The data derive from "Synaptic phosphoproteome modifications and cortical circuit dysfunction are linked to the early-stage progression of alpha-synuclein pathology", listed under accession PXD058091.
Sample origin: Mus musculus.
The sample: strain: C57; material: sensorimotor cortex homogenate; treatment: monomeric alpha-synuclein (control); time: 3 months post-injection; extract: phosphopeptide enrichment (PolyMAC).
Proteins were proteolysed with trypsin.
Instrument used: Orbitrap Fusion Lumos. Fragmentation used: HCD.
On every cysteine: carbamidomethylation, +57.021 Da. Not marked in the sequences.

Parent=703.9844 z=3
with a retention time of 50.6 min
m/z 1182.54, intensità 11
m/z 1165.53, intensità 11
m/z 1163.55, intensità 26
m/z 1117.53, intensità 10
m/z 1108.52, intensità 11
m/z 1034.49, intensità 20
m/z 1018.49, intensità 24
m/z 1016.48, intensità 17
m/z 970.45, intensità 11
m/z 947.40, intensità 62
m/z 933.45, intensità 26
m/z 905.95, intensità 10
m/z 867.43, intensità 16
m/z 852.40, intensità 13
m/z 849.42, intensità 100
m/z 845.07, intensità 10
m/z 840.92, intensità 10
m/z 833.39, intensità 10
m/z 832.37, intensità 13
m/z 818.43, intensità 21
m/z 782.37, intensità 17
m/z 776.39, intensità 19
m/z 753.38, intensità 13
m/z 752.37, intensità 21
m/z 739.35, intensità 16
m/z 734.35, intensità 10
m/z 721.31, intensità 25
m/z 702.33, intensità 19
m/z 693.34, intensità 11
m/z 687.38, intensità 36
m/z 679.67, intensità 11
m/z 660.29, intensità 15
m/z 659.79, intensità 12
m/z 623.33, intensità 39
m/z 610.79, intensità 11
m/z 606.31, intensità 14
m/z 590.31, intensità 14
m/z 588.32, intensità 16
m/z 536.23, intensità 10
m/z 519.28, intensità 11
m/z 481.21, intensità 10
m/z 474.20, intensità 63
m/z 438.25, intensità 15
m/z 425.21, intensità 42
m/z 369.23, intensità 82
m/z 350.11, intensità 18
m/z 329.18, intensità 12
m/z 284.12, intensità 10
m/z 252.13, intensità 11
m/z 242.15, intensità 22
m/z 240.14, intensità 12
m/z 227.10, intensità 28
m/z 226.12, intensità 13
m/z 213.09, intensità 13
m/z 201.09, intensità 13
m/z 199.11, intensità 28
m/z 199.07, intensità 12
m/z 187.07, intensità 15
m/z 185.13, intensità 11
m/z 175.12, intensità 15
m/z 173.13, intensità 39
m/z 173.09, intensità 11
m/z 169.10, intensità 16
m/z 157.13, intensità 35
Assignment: KMSLQVMDTEPEGQS(+79.97)PPR
Confidence: 0.99
Not ruled out: -
Chemical formula: C84H141N24O33PS2; Calculated mass: 2108.9272 Da; Intensity explained: 58%; Backbone bonds with an ion: 10 of 17; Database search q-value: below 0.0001; Protein match: Phospholipid phosphatase-related protein type 4 (Plppr4, Q7TME0); Measured neutral mass: 2108.931 Da; Order taken from the database: K1-Q5, P11-E12, G13-Q14
Peak identities: 175.12 [y1] | 369.23 [y3] | 536.23 [y4] | 721.31 [y6] | 947.40 [y8] | 474.20 [y8 2+] | 588.32 [b5] | 687.38 [b6] | 818.43 [b7] | 933.45 [b8] | 1034.49 [b9] | 1163.55 [b10] | 438.25 [y4-H3PO4] | 623.33 [y6-H3PO4] | 752.37 [y7-H3PO4] | 849.42 [y8-H3PO4] | 425.21 [y8-H3PO4 2+] | 833.39 [y15-H3PO4 2+] | 1016.48 [b9-H2O] | 187.07 [int. EG] | 199.11 [int. EP-CO] | 227.10 [int. EP] | 242.15 [int. LQ] | 284.12 [int. PEG] | 329.18 [int. SLQ]